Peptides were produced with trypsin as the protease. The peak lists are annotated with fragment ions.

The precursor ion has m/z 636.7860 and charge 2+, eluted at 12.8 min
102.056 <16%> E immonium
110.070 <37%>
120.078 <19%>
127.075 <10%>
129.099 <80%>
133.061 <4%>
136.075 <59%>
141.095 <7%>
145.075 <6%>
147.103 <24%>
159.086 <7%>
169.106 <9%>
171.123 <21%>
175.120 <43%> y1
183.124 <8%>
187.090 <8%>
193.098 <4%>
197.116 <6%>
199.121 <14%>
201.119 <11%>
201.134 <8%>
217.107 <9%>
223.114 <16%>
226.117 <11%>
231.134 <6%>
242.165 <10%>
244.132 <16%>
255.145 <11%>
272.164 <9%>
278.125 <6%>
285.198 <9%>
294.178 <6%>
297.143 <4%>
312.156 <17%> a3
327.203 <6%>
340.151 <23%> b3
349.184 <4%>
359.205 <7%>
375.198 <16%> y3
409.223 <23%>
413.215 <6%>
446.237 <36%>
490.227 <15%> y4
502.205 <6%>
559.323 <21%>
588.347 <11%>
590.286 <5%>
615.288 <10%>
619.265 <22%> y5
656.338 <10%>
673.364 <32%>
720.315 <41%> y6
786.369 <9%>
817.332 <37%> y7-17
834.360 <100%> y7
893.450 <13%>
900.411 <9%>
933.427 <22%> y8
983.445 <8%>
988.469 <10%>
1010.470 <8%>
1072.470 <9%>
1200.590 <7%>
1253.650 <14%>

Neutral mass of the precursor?
The neutral mass is 1271.557 Da, from (m/z − 1.00728) × 2.

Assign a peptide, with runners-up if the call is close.
  [Gln->pyro-Glu]-QEVVNTEDAER, near certain

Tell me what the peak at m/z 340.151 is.
The peak at m/z 340.151 is assigned to b3, which represents the first 3 residues (QEV), charge 1+.